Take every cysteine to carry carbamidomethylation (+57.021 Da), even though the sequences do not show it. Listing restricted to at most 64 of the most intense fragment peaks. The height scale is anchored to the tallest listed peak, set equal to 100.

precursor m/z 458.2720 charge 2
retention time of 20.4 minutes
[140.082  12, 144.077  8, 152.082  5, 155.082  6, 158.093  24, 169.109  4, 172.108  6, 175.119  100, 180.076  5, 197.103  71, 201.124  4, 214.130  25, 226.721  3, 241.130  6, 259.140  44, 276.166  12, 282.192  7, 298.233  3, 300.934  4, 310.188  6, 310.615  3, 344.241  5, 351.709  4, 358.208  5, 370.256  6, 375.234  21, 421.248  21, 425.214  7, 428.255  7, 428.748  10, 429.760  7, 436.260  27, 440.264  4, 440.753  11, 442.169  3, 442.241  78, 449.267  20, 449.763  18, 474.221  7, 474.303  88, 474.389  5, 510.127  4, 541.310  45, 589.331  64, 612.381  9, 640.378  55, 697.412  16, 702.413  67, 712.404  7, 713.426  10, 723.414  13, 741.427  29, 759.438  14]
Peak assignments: 175.119 y1+; 276.166 y2+; 375.234 y3+; 474.303 y4+; 589.331 y5+; 702.413 y6+; 351.709 y6++; 429.760 y7++; 214.130 b2+; 442.241 b4+; 541.310 b5+; 640.378 b6+; 741.427 b7+; 158.093 y1-NH3+; 259.140 y2-NH3+; 358.208 y3-NH3+; 421.248 y7-NH3++; 197.103 b2-NH3+; 310.188 b3-NH3+; 425.214 b4-NH3+; 723.414 b7-H2O+; 612.381 a6+; 713.426 a7+; 449.267 parent-H2O++; 449.763 parent-NH3++; 201.124 internal VT
ID: GRIDVVTR (confidence 0.99)
Mods: none | Elemental formula: C38H70N14O12 | Calculated monoisotopic mass: 914.5298 Da | Precursor error: -0.3 ppm | Matched intensity: 81% | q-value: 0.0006 | Residues the ladder does not order: none

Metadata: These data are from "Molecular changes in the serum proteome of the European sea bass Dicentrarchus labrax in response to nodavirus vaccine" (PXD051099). The sample analysed here came from Dicentrarchus labrax. Recorded for this sample: material: blood serum. The enzyme used for digestion was trypsin. Source instrument: Orbitrap Exploris 480.